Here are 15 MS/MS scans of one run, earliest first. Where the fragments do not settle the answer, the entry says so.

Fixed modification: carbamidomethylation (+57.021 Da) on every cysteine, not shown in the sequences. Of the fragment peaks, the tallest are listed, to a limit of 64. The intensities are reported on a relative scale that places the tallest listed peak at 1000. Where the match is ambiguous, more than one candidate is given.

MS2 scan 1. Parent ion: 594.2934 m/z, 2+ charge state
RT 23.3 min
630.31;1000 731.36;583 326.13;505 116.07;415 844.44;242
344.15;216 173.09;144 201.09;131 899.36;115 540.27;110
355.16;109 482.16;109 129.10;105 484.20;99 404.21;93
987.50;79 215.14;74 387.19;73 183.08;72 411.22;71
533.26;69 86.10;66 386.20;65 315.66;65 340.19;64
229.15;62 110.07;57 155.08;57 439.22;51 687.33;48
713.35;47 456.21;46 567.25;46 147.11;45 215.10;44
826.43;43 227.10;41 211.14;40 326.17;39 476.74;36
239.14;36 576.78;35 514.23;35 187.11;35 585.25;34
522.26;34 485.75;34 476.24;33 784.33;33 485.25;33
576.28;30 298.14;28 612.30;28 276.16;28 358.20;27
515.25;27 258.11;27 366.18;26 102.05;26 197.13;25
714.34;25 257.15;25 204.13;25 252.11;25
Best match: no reliable match

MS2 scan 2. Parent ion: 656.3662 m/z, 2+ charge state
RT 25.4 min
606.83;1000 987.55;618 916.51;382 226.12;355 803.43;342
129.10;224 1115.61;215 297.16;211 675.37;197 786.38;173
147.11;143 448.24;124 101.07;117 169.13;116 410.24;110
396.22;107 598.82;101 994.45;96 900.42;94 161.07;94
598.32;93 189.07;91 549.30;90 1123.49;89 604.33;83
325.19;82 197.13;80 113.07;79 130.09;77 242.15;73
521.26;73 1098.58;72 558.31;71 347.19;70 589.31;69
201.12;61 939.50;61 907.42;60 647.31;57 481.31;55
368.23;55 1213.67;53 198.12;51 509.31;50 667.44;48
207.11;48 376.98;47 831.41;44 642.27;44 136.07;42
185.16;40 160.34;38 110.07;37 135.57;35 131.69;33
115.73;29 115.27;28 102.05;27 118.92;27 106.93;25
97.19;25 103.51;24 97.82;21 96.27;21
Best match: VPQAIQAK[Formyl]TAEK
Match confidence: high, 90%
Other candidates: n/a
PTMs: formylation on K8; Molecular formula: C57H98N16O19; Explained intensity: 75%; Cleavages seen: 10 of 11
Identified fragments: [(101.07, "immonium Q"), (102.05, "immonium E"), (129.10, "y1-H2O+"), (130.09, "y1-NH3+"), (147.11, "y1+"), (169.13, "a2+"), (197.13, "b2+"), (198.12, "PQ-CO internal"), (226.12, "PQ internal"), (242.15, "IQ internal"), (297.16, "PQA internal"), (325.19, "b3+"), (347.19, "y3+"), (368.23, "a4+"), (396.22, "b4+"), (410.24, "PQAI internal"), (448.24, "y4+"), (481.31, "a5+"), (509.31, "b5+"), (549.30, "y10-H2O++"), (558.31, "y10++"), (598.32, "y11-NH3++"), (598.82, "y11-NH3++ M+1"), (604.33, "y5+"), (606.83, "y11++"), (675.37, "y6+"), (803.43, "y7+"), (916.51, "y8+"), (987.55, "y9+"), (1098.58, "y10-NH3+"), (1115.61, "y10+")]

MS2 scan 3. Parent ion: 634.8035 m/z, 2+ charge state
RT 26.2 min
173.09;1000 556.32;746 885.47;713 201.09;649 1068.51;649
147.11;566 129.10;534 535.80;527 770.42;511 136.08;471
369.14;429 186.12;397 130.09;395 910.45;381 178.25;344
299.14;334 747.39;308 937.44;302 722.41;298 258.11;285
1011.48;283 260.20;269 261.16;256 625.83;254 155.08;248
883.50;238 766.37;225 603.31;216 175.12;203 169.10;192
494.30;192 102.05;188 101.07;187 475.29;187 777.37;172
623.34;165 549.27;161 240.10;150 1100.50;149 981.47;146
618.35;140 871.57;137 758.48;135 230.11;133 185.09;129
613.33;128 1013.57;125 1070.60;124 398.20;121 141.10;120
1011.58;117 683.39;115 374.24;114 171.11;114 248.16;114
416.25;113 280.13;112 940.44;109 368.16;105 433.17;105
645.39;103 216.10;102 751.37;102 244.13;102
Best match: AEGTYEE[Methyl]TLNK
Match confidence: high, 85%
Other candidates: something else (very low, 15%)
PTMs: methylation on E7; Molecular formula: C54H85N13O22; Explained intensity: 39%; Cleavages seen: 9 of 10
Identified fragments: [(102.05, "immonium E"), (129.10, "y1-H2O+"), (130.09, "y1-NH3+"), (136.08, "immonium Y"), (147.11, "y1+"), (173.09, "a2+"), (201.09, "b2+"), (230.11, "a3+"), (240.10, "b3-H2O+"), (244.13, "y2-NH3+"), (258.11, "b3+"), (261.16, "y2+"), (374.24, "y3+"), (475.29, "y4+"), (618.35, "y5+"), (747.39, "y6+"), (910.45, "y7+"), (1068.51, "y9+")]

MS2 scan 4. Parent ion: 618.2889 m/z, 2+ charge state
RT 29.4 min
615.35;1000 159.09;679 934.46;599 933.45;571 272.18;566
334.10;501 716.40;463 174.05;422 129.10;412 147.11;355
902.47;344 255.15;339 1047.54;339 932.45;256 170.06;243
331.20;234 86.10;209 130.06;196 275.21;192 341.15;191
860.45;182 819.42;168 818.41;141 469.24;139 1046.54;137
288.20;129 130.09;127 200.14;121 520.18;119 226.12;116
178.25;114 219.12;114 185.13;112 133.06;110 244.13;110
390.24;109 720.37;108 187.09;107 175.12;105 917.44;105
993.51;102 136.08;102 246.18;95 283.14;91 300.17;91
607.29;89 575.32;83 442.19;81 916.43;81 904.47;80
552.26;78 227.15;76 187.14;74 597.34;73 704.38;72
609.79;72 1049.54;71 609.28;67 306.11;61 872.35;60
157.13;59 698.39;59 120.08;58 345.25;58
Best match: DW[Dioxidation]WTPQDKK
Match confidence: high, 85%
Other candidates: something else (very low, 15%)
PTMs: dioxidation on W2; Molecular formula: C56H78N14O18; Explained intensity: 41%; Cleavages seen: 6 of 8
Identified fragments: [(129.10, "y1-H2O+"), (130.09, "y1-NH3+"), (147.11, "y1+"), (159.09, "immonium W"), (275.21, "y2+"), (306.11, "a2+"), (334.10, "b2+"), (341.15, "PQD internal"), (390.24, "y3+"), (442.19, "TPQD internal"), (469.24, "PQDK internal"), (520.18, "b3+"), (552.26, "y8-NH3++"), (597.34, "y5-H2O+"), (609.28, "prec-H2O++"), (609.79, "prec-H2O++ M+1"), (615.35, "y5+"), (698.39, "y6-H2O+"), (716.40, "y6+"), (902.47, "y7+")]

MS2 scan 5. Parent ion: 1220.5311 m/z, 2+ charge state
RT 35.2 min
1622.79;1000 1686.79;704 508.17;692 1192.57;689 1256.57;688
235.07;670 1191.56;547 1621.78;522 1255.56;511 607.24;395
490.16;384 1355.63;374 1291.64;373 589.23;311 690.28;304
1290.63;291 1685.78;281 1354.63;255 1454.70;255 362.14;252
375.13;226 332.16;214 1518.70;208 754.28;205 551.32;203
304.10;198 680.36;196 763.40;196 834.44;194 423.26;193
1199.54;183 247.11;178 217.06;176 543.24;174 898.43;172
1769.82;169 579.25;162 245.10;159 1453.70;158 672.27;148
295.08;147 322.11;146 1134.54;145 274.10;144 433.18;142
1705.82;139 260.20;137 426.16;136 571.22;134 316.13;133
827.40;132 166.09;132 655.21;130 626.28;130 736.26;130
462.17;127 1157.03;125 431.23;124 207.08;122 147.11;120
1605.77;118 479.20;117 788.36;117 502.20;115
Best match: M[Oxidation]SSADVMPAYVGGN[Deamidated]ETMEQYLK selected as M+2
Match confidence: high, 85%
Other candidates: something else (very low, 15%)
PTMs: oxidation on M1 and deamidation on N14; Molecular formula: C103H160N24O38S3; Explained intensity: 32%; Cleavages seen: 9 of 21
Identified fragments: [(147.11, "y1+"), (207.08, "a2+"), (217.06, "b2-H2O+"), (235.07, "b2+"), (260.20, "y2+"), (274.10, "SAD internal"), (304.10, "b3-H2O+"), (322.11, "b3+"), (332.16, "PAY internal"), (362.14, "ETM internal"), (375.13, "b4-H2O+"), (423.26, "y3+"), (431.23, "PAYV internal"), (490.16, "b5-H2O+"), (508.17, "b5+"), (543.24, "b6-CH4SO+"), (551.32, "y4+"), (579.25, "a6+"), (589.23, "b6-H2O+"), (607.24, "b6+"), (680.36, "y5+")]

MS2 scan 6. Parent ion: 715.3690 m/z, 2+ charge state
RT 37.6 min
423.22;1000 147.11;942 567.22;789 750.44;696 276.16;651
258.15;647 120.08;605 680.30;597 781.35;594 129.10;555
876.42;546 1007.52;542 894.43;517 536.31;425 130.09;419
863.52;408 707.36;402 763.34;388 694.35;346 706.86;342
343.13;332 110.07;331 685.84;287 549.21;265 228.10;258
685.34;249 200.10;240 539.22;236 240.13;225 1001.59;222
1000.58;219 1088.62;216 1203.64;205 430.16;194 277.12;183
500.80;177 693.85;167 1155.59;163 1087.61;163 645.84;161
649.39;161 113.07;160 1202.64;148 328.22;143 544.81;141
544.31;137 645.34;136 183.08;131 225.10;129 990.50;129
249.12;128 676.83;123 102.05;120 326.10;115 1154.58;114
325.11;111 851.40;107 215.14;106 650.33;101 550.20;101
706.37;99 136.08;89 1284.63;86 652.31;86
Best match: [Delta:H(2)C(2)]-NSDSHITIIFEK
Match confidence: high, 90%
Other candidates: n/a
PTMs: an acetaldehyde adduct on the N-terminus; Explained intensity: 88%; Cleavages seen: 11 of 11
Identified fragments: [(102.05, "immonium E"), (110.07, "immonium H"), (113.07, "a1+"), (120.08, "immonium F"), (129.10, "y1-H2O+"), (130.09, "y1-NH3+"), (147.11, "y1+"), (200.10, "a2+"), (215.14, "IT internal"), (225.10, "SH internal"), (228.10, "b2+"), (249.12, "FE-CO internal"), (258.15, "y2-H2O+"), (276.16, "y2+"), (277.12, "FE internal"), (325.11, "b3-H2O+"), (326.10, "b3-NH3+"), (328.22, "ITI internal"), (343.13, "b3+"), (423.22, "y3+"), (430.16, "b4+"), (500.80, "y8++"), (536.31, "y4+"), (539.22, "a5+"), (544.31, "y9++"), (544.81, "y9++ M+1"), (549.21, "b5-H2O+"), (567.22, "b5+"), (645.34, "y11++"), (645.84, "y11++ M+1"), (649.39, "y5+"), (652.31, "a6+"), (680.30, "b6+"), (706.37, "prec-H2O++"), (706.86, "prec-NH3++"), (707.36, "prec-NH3++ M+1"), (750.44, "y6+"), (763.34, "b7-H2O+"), (781.35, "b7+"), (863.52, "y7+"), (876.42, "b8-H2O+"), (894.43, "b8+"), (990.50, "b9-NH3+"), (1000.58, "y8+"), (1001.59, "y8+ M+1"), (1007.52, "b9+"), (1087.61, "y9+"), (1088.62, "y9+ M+1"), (1154.58, "b10+"), (1202.64, "y10+"), (1203.64, "y10+ M+1")]

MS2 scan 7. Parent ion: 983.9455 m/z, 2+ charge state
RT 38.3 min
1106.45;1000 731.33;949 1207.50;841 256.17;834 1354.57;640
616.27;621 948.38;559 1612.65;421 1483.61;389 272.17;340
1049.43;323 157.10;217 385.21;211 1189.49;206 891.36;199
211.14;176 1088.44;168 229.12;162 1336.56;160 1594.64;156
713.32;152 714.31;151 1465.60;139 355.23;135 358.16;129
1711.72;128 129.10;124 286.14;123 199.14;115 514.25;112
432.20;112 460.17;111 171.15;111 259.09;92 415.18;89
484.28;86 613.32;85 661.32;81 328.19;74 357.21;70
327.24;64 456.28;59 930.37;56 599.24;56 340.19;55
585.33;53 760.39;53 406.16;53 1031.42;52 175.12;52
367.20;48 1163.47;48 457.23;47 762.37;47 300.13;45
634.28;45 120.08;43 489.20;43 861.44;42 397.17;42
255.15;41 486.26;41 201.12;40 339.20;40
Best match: GVVVEEFTGTGCPW[Oxidation]CPR
Match confidence: high, 90%
Other candidates: n/a
PTMs: oxidation on W14; Molecular formula: C85H127N23O27S2; Explained intensity: 88%; Cleavages seen: 15 of 16
Identified fragments: [(120.08, "immonium F"), (129.10, "a2+"), (157.10, "b2+"), (171.15, "VV-CO internal"), (175.12, "y1+"), (199.14, "VV internal"), (201.12, "VE-CO internal"), (229.12, "VE internal"), (255.15, "y2-NH3+"), (256.17, "b3+"), (259.09, "EE internal"), (272.17, "y2+"), (300.13, "PW[Oxidation] internal"), (327.24, "a4+"), (328.19, "VVE internal"), (355.23, "b4+"), (358.16, "VEE internal"), (406.16, "EEF internal"), (415.18, "y3-NH3+"), (432.20, "y3+"), (456.28, "a5+"), (457.23, "VVEE internal"), (460.17, "CPW[Oxidation] internal"), (484.28, "b5+"), (585.33, "a6+"), (613.32, "b6+"), (616.27, "y4-H2O+"), (634.28, "y4+"), (714.31, "y5-NH3+"), (731.33, "y5+"), (760.39, "b7+"), (861.44, "b8+"), (891.36, "y6+"), (948.38, "y7+"), (1031.42, "y8-H2O+"), (1049.43, "y8+"), (1088.44, "y9-H2O+"), (1106.45, "y9+"), (1189.49, "y10-H2O+"), (1207.50, "y10+"), (1336.56, "y11-H2O+"), (1354.57, "y11+"), (1465.60, "y12-H2O+"), (1483.61, "y12+"), (1594.64, "y13-H2O+"), (1612.65, "y13+"), (1711.72, "y14+")]

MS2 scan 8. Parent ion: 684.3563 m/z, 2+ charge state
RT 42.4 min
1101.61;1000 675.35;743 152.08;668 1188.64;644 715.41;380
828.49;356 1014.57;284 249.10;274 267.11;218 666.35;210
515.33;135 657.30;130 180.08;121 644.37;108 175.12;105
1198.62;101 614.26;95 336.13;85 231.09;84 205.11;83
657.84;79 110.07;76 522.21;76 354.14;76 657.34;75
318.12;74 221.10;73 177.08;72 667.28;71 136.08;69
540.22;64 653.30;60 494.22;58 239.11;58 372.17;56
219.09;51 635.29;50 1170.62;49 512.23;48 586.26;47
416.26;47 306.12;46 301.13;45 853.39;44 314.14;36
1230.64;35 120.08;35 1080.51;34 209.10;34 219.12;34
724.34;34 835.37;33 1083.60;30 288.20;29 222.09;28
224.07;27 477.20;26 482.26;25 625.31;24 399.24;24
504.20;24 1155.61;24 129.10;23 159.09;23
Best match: [Acetyl]-HSSWLAEVQIR
Match confidence: high, 85%
Other candidates: something else (very low, 15%)
PTMs: acetylation on the N-terminus; Molecular formula: C61H94N18O18; Explained intensity: 76%; Cleavages seen: 10 of 10
Identified fragments: [(110.07, "immonium H"), (152.08, "a1+"), (159.09, "immonium W"), (175.12, "y1+"), (180.08, "b1+"), (239.11, "a2+"), (249.10, "b2-H2O+"), (267.11, "b2+"), (288.20, "y2+"), (336.13, "b3-H2O+"), (354.14, "b3+"), (399.24, "y3-NH3+"), (416.26, "y3+"), (512.23, "a4+"), (515.33, "y4+"), (522.21, "b4-H2O+"), (540.22, "b4+"), (625.31, "a5+"), (635.29, "b5-H2O+"), (644.37, "y5+"), (653.30, "b5+"), (675.35, "prec-H2O++"), (715.41, "y6+"), (724.34, "b6+"), (828.49, "y7+"), (835.37, "b7-H2O+"), (853.39, "b7+"), (1014.57, "y8+"), (1080.51, "b9+"), (1083.60, "y9-H2O+"), (1101.61, "y9+"), (1170.62, "y10-H2O+"), (1188.64, "y10+")]

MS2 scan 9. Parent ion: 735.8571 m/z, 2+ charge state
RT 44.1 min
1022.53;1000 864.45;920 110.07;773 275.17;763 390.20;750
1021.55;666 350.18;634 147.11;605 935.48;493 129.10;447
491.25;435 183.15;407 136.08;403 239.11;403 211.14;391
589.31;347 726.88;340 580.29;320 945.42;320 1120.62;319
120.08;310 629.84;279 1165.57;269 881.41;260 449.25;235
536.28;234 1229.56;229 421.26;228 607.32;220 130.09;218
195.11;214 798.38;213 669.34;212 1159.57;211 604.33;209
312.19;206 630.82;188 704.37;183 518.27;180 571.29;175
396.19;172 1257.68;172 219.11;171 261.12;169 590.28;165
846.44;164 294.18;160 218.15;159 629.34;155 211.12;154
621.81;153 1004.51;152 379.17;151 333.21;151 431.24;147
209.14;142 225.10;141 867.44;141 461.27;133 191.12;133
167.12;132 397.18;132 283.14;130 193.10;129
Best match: AAVGNIM[Oxidation]EAFERF
Match confidence: moderate, 80%
Other candidates: something else (very low, 20%)
Identified fragments: [(120.08, "immonium F"), (396.19, "b5-NH3+"), (580.29, "y4-H2O+"), (669.34, "y5+"), (798.38, "y6+"), (881.41, "y7-CH4SO+"), (945.42, "y7+"), (1165.57, "y10-CH4SO+"), (1229.56, "y10+")]

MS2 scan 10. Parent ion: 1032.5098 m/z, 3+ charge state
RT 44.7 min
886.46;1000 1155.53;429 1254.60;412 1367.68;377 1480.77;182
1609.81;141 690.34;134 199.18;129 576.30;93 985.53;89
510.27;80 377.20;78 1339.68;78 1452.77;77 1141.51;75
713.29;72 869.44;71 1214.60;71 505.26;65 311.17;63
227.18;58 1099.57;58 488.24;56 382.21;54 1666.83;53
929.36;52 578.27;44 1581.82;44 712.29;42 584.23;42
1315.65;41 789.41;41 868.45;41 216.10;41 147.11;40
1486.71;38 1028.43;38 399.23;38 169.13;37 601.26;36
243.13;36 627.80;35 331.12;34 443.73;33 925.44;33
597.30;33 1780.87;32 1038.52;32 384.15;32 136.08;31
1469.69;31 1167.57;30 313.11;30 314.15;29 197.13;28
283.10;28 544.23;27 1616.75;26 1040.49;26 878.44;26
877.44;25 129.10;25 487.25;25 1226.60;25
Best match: IITDYRDYDVLIEGNTDNVPVNAQSE[Methyl]K
Match confidence: high, 90%
Other candidates: n/a
PTMs: methylation on E26; Molecular formula: C134H211N35O49; Explained intensity: 89%; Cleavages seen: 20 of 26
Identified fragments: [(129.10, "y1-H2O+"), (136.08, "immonium Y"), (147.11, "y1+"), (169.13, "VP-CO internal"), (197.13, "VP internal"), (199.18, "a2+"), (216.10, "NT internal"), (227.18, "b2+"), (243.13, "IE internal"), (311.17, "NVP internal"), (313.11, "NTD-H2O internal"), (314.15, "NAQ internal"), (331.12, "NTD internal"), (377.20, "y3+"), (382.21, "PVNA internal"), (443.73, "y8++"), (487.25, "y4-H2O+"), (488.24, "y4-NH3+"), (505.26, "y4+"), (510.27, "PVNAQ internal"), (576.30, "y5+"), (578.27, "b9++"), (597.30, "PVNAQS internal"), (627.80, "b10++"), (690.34, "y6+"), (789.41, "y7+"), (868.45, "y8-H2O+"), (869.44, "y8-NH3+"), (877.44, "b7+"), (878.44, "b7+ M+1"), (886.46, "y8+"), (985.53, "y9+"), (1099.57, "y10+"), (1155.53, "b9+"), (1167.57, "y21++"), (1214.60, "y11+"), (1226.60, "a10+"), (1254.60, "b10+"), (1315.65, "y12+"), (1339.68, "a11+"), (1367.68, "b11+"), (1452.77, "a12+"), (1469.69, "y14-NH3+"), (1480.77, "b12+"), (1486.71, "y14+"), (1581.82, "a13+"), (1609.81, "b13+"), (1666.83, "b14+"), (1780.87, "b15+")]

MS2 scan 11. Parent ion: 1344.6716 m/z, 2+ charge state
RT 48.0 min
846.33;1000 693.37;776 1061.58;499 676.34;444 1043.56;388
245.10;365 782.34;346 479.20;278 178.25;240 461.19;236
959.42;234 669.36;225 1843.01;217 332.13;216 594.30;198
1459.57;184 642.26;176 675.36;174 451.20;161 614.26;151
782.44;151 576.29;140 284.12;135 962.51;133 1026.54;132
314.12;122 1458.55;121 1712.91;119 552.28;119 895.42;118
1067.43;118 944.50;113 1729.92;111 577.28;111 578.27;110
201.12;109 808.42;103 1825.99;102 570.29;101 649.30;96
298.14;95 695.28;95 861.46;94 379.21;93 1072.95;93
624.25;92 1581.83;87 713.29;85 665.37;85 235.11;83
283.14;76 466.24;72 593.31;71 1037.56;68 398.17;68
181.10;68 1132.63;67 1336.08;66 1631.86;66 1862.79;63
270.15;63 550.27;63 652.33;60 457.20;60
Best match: QLHSQVPATVPANSSIVLPM[Oxidation]SFYAD
Match confidence: high, 85%
Other candidates: something else (very low, 15%)
PTMs: oxidation on M20; Molecular formula: C120H186N30O38S; Explained intensity: 69%; Cleavages seen: 9 of 24
Identified fragments: [(201.12, "TV internal"), (235.11, "SF internal"), (245.10, "PM[Oxidation] internal"), (270.15, "PAT internal"), (283.14, "PAN internal"), (314.12, "PM[Oxidation]S-H2O internal"), (332.13, "PM[Oxidation]S internal"), (379.21, "b3+"), (398.17, "SFY internal"), (457.20, "PANSS internal"), (466.24, "b4+"), (479.20, "PM[Oxidation]SF internal"), (570.29, "PANSSI internal"), (576.29, "b5-H2O+"), (577.28, "b5-NH3+"), (594.30, "b5+"), (642.26, "PM[Oxidation]SFY internal"), (665.37, "a6+"), (675.36, "b6-H2O+"), (676.34, "b6-NH3+"), (693.37, "b6+"), (713.29, "PM[Oxidation]SFYA internal"), (782.34, "y7-CH4SO+"), (846.33, "y7+"), (861.46, "b8+"), (895.42, "y8-CH4SO+"), (944.50, "b9-H2O+"), (959.42, "y8+"), (962.51, "b9+"), (1043.56, "b10-H2O+"), (1061.58, "b10+"), (1712.91, "b17-NH3+"), (1729.92, "b17+"), (1825.99, "b18-NH3+"), (1843.01, "b18+")]

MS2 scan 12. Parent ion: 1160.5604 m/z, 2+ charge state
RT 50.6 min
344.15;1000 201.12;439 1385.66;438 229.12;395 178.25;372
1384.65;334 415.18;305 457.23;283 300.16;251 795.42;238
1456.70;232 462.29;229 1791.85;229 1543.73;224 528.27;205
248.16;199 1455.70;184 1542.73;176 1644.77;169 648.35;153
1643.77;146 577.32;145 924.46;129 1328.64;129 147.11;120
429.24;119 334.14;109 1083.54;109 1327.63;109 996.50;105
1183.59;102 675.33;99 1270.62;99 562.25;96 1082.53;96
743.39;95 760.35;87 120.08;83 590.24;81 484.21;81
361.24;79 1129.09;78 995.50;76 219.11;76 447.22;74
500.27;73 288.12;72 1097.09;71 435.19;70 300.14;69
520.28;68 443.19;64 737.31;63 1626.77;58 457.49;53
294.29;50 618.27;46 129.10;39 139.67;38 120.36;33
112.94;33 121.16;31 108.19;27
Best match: DIDIAFTSAGGSTSAEFADTITK selected as M+2
Match confidence: very high, 99%
Other candidates: n/a
PTMs: none; Molecular formula: C100H156N24O39; Explained intensity: 78%; Cleavages seen: 21 of 22
Identified fragments: [(120.08, "immonium F"), (129.10, "y1-H2O+"), (147.11, "y1+"), (201.12, "a2+"), (219.11, "AF internal"), (229.12, "b2+"), (248.16, "y2+"), (288.12, "SAE internal"), (300.16, "DIA internal"), (334.14, "FAD internal"), (344.15, "b3+"), (361.24, "y3+"), (429.24, "a4+"), (435.19, "SAEF internal"), (447.22, "DIAF internal"), (457.23, "b4+"), (462.29, "y4+"), (500.27, "a5+"), (528.27, "b5+"), (577.32, "y5+"), (648.35, "y6+"), (675.33, "b6+"), (795.42, "y7+"), (924.46, "y8+"), (995.50, "y9+"), (996.50, "y9+ M+1"), (1082.53, "y10+"), (1083.54, "y10+ M+1"), (1183.59, "y11+"), (1270.62, "y12+"), (1327.63, "y13+"), (1328.64, "y13+ M+1"), (1384.65, "y14+"), (1385.66, "y14+ M+1"), (1455.70, "y15+"), (1456.70, "y15+ M+1"), (1542.73, "y16+"), (1543.73, "y16+ M+1"), (1643.77, "y17+"), (1644.77, "y17+ M+1")]

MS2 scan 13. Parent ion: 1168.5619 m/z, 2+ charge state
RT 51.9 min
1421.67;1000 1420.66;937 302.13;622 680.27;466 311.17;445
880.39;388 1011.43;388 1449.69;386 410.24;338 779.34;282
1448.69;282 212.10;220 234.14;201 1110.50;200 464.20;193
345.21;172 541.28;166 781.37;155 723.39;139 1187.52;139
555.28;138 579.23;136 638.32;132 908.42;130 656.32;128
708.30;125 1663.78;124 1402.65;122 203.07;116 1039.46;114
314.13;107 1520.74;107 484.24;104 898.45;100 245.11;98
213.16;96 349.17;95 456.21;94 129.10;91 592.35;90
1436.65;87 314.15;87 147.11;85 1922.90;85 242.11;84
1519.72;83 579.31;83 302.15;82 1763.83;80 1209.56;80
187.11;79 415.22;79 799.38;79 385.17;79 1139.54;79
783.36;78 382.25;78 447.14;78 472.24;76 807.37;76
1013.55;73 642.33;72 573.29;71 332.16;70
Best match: unassigned

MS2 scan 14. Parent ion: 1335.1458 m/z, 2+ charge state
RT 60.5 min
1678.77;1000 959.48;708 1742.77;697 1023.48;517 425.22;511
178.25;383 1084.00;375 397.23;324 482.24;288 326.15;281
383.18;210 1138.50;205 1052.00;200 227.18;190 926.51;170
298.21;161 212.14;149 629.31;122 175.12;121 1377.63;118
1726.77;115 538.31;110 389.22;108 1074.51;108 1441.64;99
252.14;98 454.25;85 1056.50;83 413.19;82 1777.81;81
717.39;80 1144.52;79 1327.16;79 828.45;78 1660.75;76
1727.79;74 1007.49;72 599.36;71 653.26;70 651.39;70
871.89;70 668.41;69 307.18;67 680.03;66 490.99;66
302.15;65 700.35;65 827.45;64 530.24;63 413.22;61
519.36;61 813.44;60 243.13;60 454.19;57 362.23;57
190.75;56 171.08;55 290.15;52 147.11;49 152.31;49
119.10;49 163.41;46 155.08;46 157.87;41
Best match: ILAFGPPMVPGFTMAN[Deamidated]GLSISM[Oxidation]EDR selected as M+1
Match confidence: high, 85%
Other candidates: something else (very low, 15%)
PTMs: deamidation on N16 and oxidation on M22; Molecular formula: C118H186N28O36S3; Explained intensity: 69%; Cleavages seen: 12 of 24
Identified fragments: [(175.12, "y1+"), (227.18, "b2+"), (252.14, "GPP internal"), (290.15, "y2+"), (298.21, "b3+"), (302.15, "FGP internal"), (326.15, "PPM internal"), (383.18, "GPPM internal"), (389.22, "LAFG internal"), (425.22, "PPMV internal"), (482.24, "PMVPG internal"), (599.36, "b6+"), (629.31, "PMVPGF internal"), (653.26, "y5+"), (827.45, "b8+"), (828.45, "b8+ M+1"), (871.89, "y16++"), (926.51, "b9+"), (959.48, "y9-CH4SO+"), (1023.48, "y9+"), (1052.00, "y20-CH4SO++"), (1074.51, "y10-CH4SO+"), (1084.00, "y20++"), (1138.50, "y10+"), (1377.63, "y13-CH4SO+"), (1441.64, "y13+"), (1678.77, "y16-CH4SO+"), (1742.77, "y16+")]

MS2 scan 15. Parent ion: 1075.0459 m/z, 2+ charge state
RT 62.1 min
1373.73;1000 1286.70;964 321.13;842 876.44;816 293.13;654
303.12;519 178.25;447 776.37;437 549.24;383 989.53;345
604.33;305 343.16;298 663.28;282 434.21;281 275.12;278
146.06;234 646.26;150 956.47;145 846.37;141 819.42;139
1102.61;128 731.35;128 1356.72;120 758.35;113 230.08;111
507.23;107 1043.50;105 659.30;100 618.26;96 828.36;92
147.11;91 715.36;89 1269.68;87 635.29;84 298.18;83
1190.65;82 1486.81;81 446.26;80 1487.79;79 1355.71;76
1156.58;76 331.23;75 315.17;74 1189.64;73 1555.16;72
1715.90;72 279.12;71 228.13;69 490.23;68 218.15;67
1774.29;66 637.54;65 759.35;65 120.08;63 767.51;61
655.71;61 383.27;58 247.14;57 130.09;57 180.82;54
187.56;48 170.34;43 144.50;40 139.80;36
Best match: [Delta:H(2)C(2)]-M[Oxidation]FLDNISPSLIGSQGTDIAK
Match confidence: low, 55%
Other candidates: something else (low, 45%)
Identified fragments: [(120.08, "immonium F"), (130.09, "y1-NH3+"), (146.06, "a1+"), (147.11, "y1+"), (218.15, "y2+"), (228.13, "NI internal"), (230.08, "DN internal"), (293.13, "a2+"), (298.18, "ISP internal"), (303.12, "b2-H2O+"), (315.17, "NIS internal"), (321.13, "b2+"), (331.23, "y3+"), (343.16, "LDN internal"), (434.21, "b3+"), (446.26, "y4+"), (490.23, "FLDN internal"), (549.24, "b4+"), (604.33, "y6+"), (635.29, "a5+"), (646.26, "b5-NH3+"), (663.28, "b5+"), (715.36, "y7-NH3+"), (758.35, "b6-H2O+"), (759.35, "b6-NH3+"), (776.37, "b6+"), (819.42, "y8+"), (846.37, "b7-NH3+"), (876.44, "y9+"), (989.53, "y10+"), (1102.61, "y11+"), (1189.64, "y12+"), (1190.65, "y12+ M+1"), (1269.68, "y13-NH3+"), (1286.70, "y13+"), (1355.71, "y14-H2O+"), (1373.73, "y14+"), (1486.81, "y15+")]

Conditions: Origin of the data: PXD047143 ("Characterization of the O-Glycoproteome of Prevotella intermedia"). Origin (species): Prevotella intermedia ATCC 25611 = DSM 20706. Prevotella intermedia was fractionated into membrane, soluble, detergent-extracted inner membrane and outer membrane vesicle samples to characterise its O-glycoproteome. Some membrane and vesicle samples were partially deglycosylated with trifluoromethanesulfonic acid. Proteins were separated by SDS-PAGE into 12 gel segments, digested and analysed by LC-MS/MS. Conditions of this sample: strain: ATCC 25611. Digestion of the proteins employed trypsin. Acquisition instrument: Orbitrap Fusion Lumos.